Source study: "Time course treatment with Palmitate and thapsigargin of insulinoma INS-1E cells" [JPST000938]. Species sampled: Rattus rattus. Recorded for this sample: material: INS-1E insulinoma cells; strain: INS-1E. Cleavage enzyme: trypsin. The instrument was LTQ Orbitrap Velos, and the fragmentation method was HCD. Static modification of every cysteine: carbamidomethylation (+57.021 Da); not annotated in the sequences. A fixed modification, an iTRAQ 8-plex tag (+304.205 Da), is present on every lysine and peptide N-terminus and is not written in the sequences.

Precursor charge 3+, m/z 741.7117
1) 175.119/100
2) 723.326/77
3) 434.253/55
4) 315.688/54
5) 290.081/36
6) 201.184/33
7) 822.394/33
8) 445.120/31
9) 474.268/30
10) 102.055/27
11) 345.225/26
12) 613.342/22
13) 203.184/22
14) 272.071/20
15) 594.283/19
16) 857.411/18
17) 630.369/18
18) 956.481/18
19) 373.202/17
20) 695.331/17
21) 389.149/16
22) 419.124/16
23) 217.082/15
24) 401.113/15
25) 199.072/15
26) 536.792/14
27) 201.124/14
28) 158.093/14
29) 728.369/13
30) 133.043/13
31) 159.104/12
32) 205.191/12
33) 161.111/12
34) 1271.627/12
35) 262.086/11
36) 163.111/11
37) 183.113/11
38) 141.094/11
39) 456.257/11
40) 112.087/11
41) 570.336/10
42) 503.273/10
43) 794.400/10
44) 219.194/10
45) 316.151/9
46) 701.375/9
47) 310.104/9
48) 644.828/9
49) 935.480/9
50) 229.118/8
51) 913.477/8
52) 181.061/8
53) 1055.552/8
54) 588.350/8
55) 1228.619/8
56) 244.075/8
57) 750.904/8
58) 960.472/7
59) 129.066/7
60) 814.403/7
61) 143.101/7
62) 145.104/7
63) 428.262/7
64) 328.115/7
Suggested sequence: ECEVLSEVVEDREAVR (secure, 99%)
Elemental formula: C85[13C]7H155N26[15N]O34S; Mass error: -1.0 ppm; Share of listed intensity explained: 73%; Bond coverage: 11 of 15; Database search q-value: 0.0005; Source protein: Serine dehydratase-like (Sdsl, A0A6N3IN21); Location: 244-259
Explained peaks:
y1 +R: 175.119
y3 +AV: 345.225
y4 +E: 474.268
y5 +R: 630.369
y5++: 315.688
y6++ +D: 373.202
y9++ +VVE: 536.792
y11++ +SE: 644.828
y12++ +L: 701.375
y13++ +V: 750.904
b1 +E: 434.253
b2 +C: 594.283
b3 +E: 723.326
b4 +V: 822.394
b5 +L: 935.480
y1-NH3: 158.093
y4-H2O: 456.257
y5-NH3: 613.342
y6-NH3: 728.369
y7-NH3: 857.411
y8-NH3: 956.481
y9-NH3: 1055.552
y11-NH3: 1271.627
a3: 695.331
a4: 794.400
internal LS-H2O: 183.113
internal SE-H2O: 199.072
internal LS: 201.124
internal SE: 217.082
internal EV: 229.118
internal CE-CO: 262.086
internal CE-H2O: 272.071
internal CE: 290.081
internal SEV: 316.151
internal CEV: 389.149
imm. E: 102.055
imm. R-NH3: 112.087
imm. C(cam): 133.043